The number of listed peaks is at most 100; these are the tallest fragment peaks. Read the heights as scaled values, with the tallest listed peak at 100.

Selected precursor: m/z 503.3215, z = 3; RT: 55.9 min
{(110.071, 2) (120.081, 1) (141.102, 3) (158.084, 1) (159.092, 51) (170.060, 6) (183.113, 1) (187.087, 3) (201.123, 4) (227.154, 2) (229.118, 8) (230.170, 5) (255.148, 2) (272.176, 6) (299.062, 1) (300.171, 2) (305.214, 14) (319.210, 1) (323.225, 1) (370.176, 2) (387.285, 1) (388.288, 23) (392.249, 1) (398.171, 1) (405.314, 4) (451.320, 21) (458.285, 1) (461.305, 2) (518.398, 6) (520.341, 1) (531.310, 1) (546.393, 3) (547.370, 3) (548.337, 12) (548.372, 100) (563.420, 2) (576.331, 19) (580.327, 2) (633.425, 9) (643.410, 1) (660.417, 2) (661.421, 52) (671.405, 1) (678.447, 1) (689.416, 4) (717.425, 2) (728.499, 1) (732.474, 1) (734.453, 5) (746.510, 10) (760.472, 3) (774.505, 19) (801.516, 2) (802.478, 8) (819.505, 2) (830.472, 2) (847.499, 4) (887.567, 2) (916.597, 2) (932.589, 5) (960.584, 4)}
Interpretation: IDK[TMTpro]IWPK[TMTpro]
Confidence in the match: probable, 95%
Not ruled out: -
Theoretical neutral mass: 1506.9419 Da; Precursor error: +0.5 ppm; Intensity explained: 73%; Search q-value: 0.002; Observed mass: 1506.943 Da; Residues the ladder does not order: I1-D2
Marked peaks:
* 548.372 = y2
* 661.421 = b3
* 159.092 = Imm-W
* 451.320 = y1
* 774.505 = b4
* 305.214 = whole tag
* 548.337 = internal-DK[TMTpro]
* 746.510 = a4
* 633.425 = a3
* 229.118 = b2
* 518.398 = internal-K[TMTpro]I-CO
* 272.176 = internal-IW-CO
* 734.453 = y3
* 932.589 = a5
* 960.584 = b5
* 847.499 = internal-DK[TMTpro]IW
* 201.123 = a2
* 546.393 = internal-K[TMTpro]I
* 300.171 = internal-IW
* 717.425 = y3-NH3
* 643.410 = b3-H2O
* 520.341 = internal-DK[TMTpro]-CO
* 732.474 = internal-K[TMTpro]IW

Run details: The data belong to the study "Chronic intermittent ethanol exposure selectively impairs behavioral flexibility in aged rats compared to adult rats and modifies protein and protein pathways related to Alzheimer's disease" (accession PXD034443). Sampled organism(s): Rattus norvegicus. The sample: material: hippocampus; time: young adult (8 weeks old at start); tmt mix: ethanol gavage and water gavage rats; fraction: 11. Proteolysis: trypsin. What were the spectra measured on? Q Exactive HF.